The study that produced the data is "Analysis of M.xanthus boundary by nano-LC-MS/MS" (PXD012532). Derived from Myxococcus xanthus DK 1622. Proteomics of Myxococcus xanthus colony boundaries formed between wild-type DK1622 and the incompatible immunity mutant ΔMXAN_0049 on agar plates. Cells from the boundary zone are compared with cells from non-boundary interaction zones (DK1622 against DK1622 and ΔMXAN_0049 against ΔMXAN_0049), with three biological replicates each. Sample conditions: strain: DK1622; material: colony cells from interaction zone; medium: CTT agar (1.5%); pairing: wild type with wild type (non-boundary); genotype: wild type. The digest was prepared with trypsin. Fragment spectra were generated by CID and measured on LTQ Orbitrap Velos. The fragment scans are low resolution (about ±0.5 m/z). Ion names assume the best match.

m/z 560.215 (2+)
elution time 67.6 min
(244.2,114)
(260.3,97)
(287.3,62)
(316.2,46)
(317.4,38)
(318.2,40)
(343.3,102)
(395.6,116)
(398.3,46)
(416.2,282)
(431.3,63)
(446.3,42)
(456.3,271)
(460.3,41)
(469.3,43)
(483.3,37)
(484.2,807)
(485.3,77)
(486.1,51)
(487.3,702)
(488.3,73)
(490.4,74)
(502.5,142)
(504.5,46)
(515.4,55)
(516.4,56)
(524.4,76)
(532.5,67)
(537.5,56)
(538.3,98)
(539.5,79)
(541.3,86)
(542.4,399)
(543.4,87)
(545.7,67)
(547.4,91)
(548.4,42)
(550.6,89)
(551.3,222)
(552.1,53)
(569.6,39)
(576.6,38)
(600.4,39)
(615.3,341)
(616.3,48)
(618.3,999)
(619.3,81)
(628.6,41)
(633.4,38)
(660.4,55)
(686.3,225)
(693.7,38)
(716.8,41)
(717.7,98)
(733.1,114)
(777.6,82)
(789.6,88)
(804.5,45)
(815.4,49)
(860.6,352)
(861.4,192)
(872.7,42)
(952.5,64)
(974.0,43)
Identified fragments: 244.2 is y4++, 287.3 is y2, 316.2 is b3, 398.3 is y3-H2O, 416.2 is y3, 431.3 is y7++, 469.3 is y4-H2O, 484.2 is b4-H2O, 485.3 is b4-H2O isotope, 487.3 is y4, 488.3 is y4 isotope, 551.3 is precursor-H2O++, 615.3 is b5-H2O, 616.3 is b5-H2O isotope, 618.3 is y5, 619.3 is y5 isotope, 633.4 is b5, 686.3 is b6-H2O, 804.5 is y6, 815.4 is b7-H2O, 861.4 is y7, 952.5 is b8-H2O
Possible identities:
- EEGWMAEHM, 99%
Modifications: none | Monoisotopic mass: 1118.4161 Da | Explained intensity: 56% | Cleavages seen: 6 of 8 | Neutral mass: 1118.415 Da | Residues the ladder does not order: H8-M9